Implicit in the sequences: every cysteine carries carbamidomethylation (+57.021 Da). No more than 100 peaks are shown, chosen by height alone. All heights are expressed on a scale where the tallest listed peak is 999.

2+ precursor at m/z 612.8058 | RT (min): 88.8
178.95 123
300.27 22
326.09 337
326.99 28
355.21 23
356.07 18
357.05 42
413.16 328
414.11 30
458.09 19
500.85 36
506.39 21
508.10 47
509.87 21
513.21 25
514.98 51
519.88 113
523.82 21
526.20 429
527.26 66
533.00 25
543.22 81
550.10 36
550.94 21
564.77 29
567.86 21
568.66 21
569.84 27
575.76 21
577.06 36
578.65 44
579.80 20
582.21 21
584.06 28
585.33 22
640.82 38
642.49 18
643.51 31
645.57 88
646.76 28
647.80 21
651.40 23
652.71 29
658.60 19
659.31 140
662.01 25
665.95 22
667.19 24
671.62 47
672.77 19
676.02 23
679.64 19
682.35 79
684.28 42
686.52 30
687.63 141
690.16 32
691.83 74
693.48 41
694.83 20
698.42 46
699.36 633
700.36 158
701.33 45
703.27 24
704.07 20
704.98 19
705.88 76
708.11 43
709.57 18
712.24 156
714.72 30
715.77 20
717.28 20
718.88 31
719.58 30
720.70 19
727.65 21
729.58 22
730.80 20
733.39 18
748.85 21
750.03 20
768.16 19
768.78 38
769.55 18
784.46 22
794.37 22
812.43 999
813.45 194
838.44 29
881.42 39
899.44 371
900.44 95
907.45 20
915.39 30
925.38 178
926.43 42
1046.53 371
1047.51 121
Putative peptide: DAISRGVLSFC - near certain, 99%
Modified residues: only the fixed ones
Elemental formula: C52H85N15O17S
Error: +0.2 ppm
Intensity explained: 65%
Backbone bonds with an ion: 8 of 10
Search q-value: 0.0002
From protein: Eukaryotic translation initiation factor 3 subunit A (tif32, O74760)
Location: 366-376
Organism: Schizosaccharomyces pombe
Peak annotations:
178.95,y1
300.27,b3
326.09,y2
413.16,y3
414.11,y3 isotope
519.88,y9^2+
526.20,y4
527.26,y4 isotope
543.22,b5
582.21,b6-18
699.36,b7
700.36,b7 isotope
784.46,a8
794.37,b8-18
812.43,b8
813.45,b8 isotope
838.44,y7
881.42,b9-18
899.44,b9
900.44,b9 isotope
907.45,y8-18
925.38,y8
926.43,y8 isotope
1046.53,b10
1047.51,b10 isotope

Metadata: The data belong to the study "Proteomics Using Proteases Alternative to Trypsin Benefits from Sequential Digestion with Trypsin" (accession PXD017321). The sample under study is from Schizosaccharomyces pombe OY26. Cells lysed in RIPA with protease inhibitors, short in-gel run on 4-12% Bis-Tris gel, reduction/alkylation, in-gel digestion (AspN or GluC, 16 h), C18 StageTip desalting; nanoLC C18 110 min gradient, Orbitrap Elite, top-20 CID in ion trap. The sample: strain: oy26; material: whole cell lysate; extract: in-gel digest with AspN. Peptides were produced with Asp-N as the protease. The instrument was LTQ Orbitrap Elite, and the fragmentation method was CID. Low-resolution MS/MS; allow 0.5 m/z on fragment masses.